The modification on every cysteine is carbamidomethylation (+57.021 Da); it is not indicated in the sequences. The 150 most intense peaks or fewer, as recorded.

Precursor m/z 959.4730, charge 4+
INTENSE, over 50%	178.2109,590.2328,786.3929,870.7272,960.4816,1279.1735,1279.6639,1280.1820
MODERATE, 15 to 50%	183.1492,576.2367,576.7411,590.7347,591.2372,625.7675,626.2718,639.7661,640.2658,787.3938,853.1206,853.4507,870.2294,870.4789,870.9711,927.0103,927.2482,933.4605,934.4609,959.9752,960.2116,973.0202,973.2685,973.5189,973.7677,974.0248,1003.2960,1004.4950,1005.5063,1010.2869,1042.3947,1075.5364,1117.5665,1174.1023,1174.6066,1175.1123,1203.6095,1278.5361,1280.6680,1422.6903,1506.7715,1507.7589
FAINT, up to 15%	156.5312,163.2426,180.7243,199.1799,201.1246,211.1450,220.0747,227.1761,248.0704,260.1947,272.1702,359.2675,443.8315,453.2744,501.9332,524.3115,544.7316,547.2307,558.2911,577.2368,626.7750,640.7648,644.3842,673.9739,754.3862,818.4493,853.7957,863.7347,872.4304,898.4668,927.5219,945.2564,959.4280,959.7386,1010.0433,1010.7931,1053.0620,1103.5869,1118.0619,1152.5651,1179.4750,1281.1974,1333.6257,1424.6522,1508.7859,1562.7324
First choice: CSFTKEECHVPILEANVDAKPEKESYEVGD[+14.0157]VLK
Reliability: unlikely
Not ruled out: CSFTKEECHVPILEANVDAKPEKE[+14.0157]SYEVGDVLK (unlikely); CSFTKEECHVPILEANVDAKPEKESYE[+14.0157]VGDVLK (unlikely)
Fragment ions (best match): a(2) = 220.0747 | b(2) = 248.0704 | y(2) = 260.1947 | y(3) = 359.2675 | int. PILE = 453.2744 | int. PILEA = 524.3115 | b(9)^2 = 590.2328 | b(9)^2 iso1 = 590.7347 | b(9)^2 iso2 = 591.2372 | b(10)^2 = 639.7661 | b(10)^2 iso1 = 640.2658 | b(10)^2 iso2 = 640.7648 | y(23)^3 = 853.1206 | y(23)^3 iso1 = 853.4507 | b(8) = 1042.3947 | y(19)^2 = 1053.0620 | y(20)^2 = 1117.5665 | y(20)^2 iso1 = 1118.0619 | y(10) = 1152.5651 | y(21)^2 = 1174.1023 | y(21)^2 iso1 = 1174.6066 | y(21)^2 iso2 = 1175.1123 | b(9) = 1179.4750 | b(10) = 1278.5361 | y(23)^2 = 1279.1735 | y(23)^2 iso1 = 1279.6639 | b(23)-NH3^2 = 1333.6257 | y(13) = 1506.7715

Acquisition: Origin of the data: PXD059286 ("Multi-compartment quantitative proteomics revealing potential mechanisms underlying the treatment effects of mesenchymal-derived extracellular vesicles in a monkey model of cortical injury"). The sample material stems from Macaca mulatta. Experimental condition: material: depleted plasma; health: cortical injury of primary motor cortex; time: 14 days after injury (before second infusion). Proteins were cut into peptides with trypsin. Note that the data were acquired on Orbitrap Fusion Lumos with HCD fragmentation.